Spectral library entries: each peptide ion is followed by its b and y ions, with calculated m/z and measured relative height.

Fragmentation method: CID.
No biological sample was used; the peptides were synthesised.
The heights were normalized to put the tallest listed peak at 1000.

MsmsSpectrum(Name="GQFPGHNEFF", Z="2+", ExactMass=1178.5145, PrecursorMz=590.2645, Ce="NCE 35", moz=[166.086,186.087,313.155,333.156,347.153,369.670,424.190,430.208,434.191,442.197,487.230,497.725,507.725,556.240,561.754,624.289,693.299,738.332,750.321,847.373,867.374,994.442,1014.443], intensity=[20,96,147,188,3,6,36,9,93,19,10,295,1000,22,58,37,19,30,31,604,256,230,438], ion=["y(1)","b(2)","y(2)","b(3)","y(5)^2","b(7)^2","y(7)^2","b(4)","b(8)^2","y(3)","b(5)","y(8)^2","b(9)^2","y(4)","y(9)^2","b(6)","y(5)","b(7)","y(6)","y(7)","b(8)","y(8)","b(9)"])

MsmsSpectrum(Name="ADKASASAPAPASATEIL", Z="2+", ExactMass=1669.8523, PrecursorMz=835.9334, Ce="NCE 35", moz=[245.186,315.166,374.229,386.203,435.719,473.235,475.276,484.246,544.273,546.313,631.305,633.345,649.323,702.342,704.383,713.844,742.901,770.386,799.394,800.415,801.435,870.432,872.472,967.484,969.525,1038.521,1040.562,1125.553,1127.594,1196.591,1198.631,1285.663,1297.638,1356.701,1426.681,1484.796,1539.765], intensity=[14,9,9,30,3,57,15,31,151,18,265,56,49,779,213,288,32,604,51,33,630,619,58,20,1000,197,285,69,179,114,87,41,58,40,132,2,1], ion=["y(2)","b(3)","y(3)","b(4)","b(10)^2","b(5)","y(4)","b(11)^2","b(6)","y(5)","b(7)","y(6)","b(15)^2","b(8)","y(7)","b(16)^2","y(16)^2","b(17)^2","b(9)","y(17)^2","y(8)","b(10)","y(9)","b(11)","y(10)","b(12)","y(11)","b(13)","y(12)","b(14)","y(13)","y(14)","b(15)","y(15)","b(16)","y(16)","b(17)"])

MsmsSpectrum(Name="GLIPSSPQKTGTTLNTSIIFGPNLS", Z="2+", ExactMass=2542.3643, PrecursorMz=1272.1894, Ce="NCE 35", moz=[381.250,430.230,468.282,487.251,555.314,584.322,634.320,652.366,691.388,747.404,748.409,780.425,798.933,842.449,860.488,882.481,898.991,908.520,946.510,947.520,955.533,995.036,1009.568,1038.552,1048.567,1057.578,1066.589,1082.068,1106.105,1162.610,1163.126,1167.637,1187.137,1219.668,1243.679,1275.694,1376.742,1381.769,1477.790,1495.812,1534.811,1596.859,1635.859,1683.891,1763.954,1796.975,1892.012,1910.059,1989.065], intensity=[3,126,18,234,41,12,518,11,18,453,140,28,8,53,71,28,56,67,42,120,102,153,178,102,122,109,101,64,107,336,336,194,127,619,103,2,58,335,24,180,103,197,54,127,52,713,46,1000,111], ion=["b(4)","y(4)","b(5)","y(5)","b(6)","b(12)^2","y(6)","b(7)","b(14)^2","y(7)","b(15)^2","b(8)","b(16)^2","b(17)^2","y(8)","y(17)^2","b(18)^2","b(9)","y(18)^2","y(9)","b(19)^2","y(19)^2","b(10)","y(20)^2","y(10)","b(21)^2","b(11)","y(21)^2","b(22)^2","y(11)","b(23)^2","b(12)","y(23)^2","b(24)^2","y(24)^2","y(12)","y(13)","b(14)","y(14)","b(15)","y(15)","b(16)","y(16)","b(17)","y(17)","b(18)","y(18)","b(19)","y(19)"])

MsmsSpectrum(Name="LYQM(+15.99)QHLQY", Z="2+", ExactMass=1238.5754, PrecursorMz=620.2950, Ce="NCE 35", moz=[182.081,277.155,310.140,405.213,409.187,423.224,465.729,482.221,529.758,552.249,560.283,563.753,680.307,688.341,817.366,835.377,930.450,963.435,1058.509,1126.499], intensity=[16,101,58,65,7,35,82,337,1000,62,96,164,48,66,92,192,206,236,55,10], ion=["y(1)","b(2)","y(2)","b(3)","b(6)^2","y(3)","b(7)^2","y(7)^2","b(8)^2","b(4)","y(4)","y(8)^2","b(5)","y(5)","b(6)","y(6)","b(7)","y(7)","b(8)","y(8)"])

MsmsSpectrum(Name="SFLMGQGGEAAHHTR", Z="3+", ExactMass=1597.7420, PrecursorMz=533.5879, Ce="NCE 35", moz=[175.119,207.116,235.108,275.646,276.167,311.164,346.683,348.192,411.204,413.226,439.715,468.226,479.232,550.284,560.766,593.769,621.322,626.286,662.299,664.312,682.828,692.359,712.822,721.334,756.362,778.355,821.401,878.423,907.398,935.444,978.435,1120.524,1186.531], intensity=[4,141,119,4,3,1,8,137,3,7,15,49,47,5,498,3,3,630,1,9,1000,5,3,3,3,1,3,1,2,1,1,1,1], ion=["y(1)","y(3)^2","b(2)","y(4)^2","y(2)","y(5)^2","y(6)^2","b(3)","y(7)^2","y(3)","y(8)^2","y(9)^2","b(4)","y(4)","y(11)^2","b(12)^2","y(5)","y(12)^2","b(13)^2","b(6)","y(13)^2","y(6)","b(14)^2","b(7)","y(14)^2","b(8)","y(7)","y(8)","b(9)","y(9)","b(10)","y(11)","b(12)"])